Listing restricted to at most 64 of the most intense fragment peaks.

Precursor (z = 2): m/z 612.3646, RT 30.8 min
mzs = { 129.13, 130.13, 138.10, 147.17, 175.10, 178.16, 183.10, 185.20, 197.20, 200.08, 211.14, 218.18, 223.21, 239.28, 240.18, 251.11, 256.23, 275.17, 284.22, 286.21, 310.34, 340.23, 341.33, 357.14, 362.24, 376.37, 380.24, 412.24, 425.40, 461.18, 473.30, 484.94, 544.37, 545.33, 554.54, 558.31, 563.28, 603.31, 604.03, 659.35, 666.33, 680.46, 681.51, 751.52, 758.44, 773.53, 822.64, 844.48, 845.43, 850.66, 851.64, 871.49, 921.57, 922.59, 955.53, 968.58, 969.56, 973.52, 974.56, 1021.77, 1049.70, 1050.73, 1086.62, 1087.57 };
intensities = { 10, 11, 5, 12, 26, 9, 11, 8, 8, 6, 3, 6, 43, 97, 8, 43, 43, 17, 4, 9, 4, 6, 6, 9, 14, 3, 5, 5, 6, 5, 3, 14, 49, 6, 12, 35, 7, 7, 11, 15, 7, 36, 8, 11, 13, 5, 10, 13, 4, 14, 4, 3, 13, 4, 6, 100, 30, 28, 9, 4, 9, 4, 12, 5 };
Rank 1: VRPIVDAVAQR (99%)
Formula: C53H94N18O15
Monoisotopic mass: 1222.7146 Da
Intensity explained: 55%
Bond coverage: 9 of 10
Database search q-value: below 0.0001
From protein: Histidinol dehydrogenase (hisD, A0QX81)
Neutral mass: 1222.715 Da
Fragment annotation:
| m/z | ion |
|---|---|
| 175.10 | y1 |
| 239.28 | b2-NH3 |
| 256.23 | b2 |
| 286.21 | y2-NH3 |
| 357.14 | y3-NH3 |
| 473.30 | y4 |
| 484.94 | y9^2+ |
| 544.37 | y5 |
| 545.33 | y5 isotope |
| 603.31 | p-H2O^2+ |
| 659.35 | y6 |
| 680.46 | b6 |
| 681.51 | b6 isotope |
| 751.52 | b7 |
| 758.44 | y7 |
| 850.66 | b8 |
| 851.64 | b8 isotope |
| 871.49 | y8 |
| 921.57 | b9 |
| 922.59 | b9 isotope |
| 968.58 | y9 |
| 969.56 | y9 isotope |
| 1049.70 | b10 |
| 1050.73 | b10 isotope |

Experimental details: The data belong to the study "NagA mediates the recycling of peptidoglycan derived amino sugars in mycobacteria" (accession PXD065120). The sample was obtained from Mycolicibacterium smegmatis. Recorded for this sample: material: whole cells; medium: Middlebrook 7H9; time: mid-exponential phase (OD600 0.8); genotype: wild type. Enzyme used for proteolysis: trypsin. MS instrument: Orbitrap Fusion. Fragment tolerance: 0.5 m/z.